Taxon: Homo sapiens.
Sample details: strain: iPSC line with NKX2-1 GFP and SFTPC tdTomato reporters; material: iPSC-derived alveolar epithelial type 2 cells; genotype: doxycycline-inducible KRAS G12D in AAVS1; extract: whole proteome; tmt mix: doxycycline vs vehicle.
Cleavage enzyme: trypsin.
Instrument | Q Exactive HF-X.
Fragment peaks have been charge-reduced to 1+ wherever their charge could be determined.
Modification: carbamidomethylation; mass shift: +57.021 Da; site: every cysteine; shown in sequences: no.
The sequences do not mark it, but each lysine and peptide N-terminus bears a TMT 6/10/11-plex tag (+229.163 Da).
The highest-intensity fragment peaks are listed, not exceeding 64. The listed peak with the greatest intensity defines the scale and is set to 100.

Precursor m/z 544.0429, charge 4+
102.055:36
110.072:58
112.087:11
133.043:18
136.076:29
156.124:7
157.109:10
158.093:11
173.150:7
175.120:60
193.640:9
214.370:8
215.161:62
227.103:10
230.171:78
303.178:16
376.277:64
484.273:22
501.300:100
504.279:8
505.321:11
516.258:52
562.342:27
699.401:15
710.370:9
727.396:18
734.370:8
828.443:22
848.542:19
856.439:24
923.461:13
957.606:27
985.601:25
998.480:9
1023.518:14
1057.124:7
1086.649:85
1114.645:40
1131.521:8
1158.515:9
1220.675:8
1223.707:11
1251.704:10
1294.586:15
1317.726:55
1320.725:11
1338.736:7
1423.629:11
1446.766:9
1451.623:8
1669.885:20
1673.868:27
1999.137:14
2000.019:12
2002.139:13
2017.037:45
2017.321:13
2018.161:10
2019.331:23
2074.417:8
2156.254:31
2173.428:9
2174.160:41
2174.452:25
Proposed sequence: RDPEEPEKTELSER
Certainty: 0.99
Could also be: n/a
Modifications: only the fixed ones | Molecular formula: C86[13C]8H155N23[15N]2O33 | Theoretical neutral mass: 2172.1428 Da | Precursor error: -0.2 ppm | Explained intensity: 35% | Backbone bonds with an ion: 8 of 13 | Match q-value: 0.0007 | Measured neutral mass: 2172.142 Da | Residues the ladder does not order: P3-E4, E7-K8, T9-E10, L11-E13
Ion assignments: 102.055 is immonium E | 112.087 is immonium R-NH3 | 157.109 is y1-H2O+ | 158.093 is y1-NH3+ | 175.120 is y1+ | 193.640 is b1++ | 230.171 is whole tag | 484.273 is b2-NH3+ | 501.300 is b2+ | 504.279 is y4+ | 699.401 is a4+ | 710.370 is b4-NH3+ | 727.396 is b4+ | 734.370 is y6+ | 828.443 is a5+ | 856.439 is b5+ | 1220.675 is y8+ | 1317.726 is y9+ | 1446.766 is y10+ | 1669.885 is b10+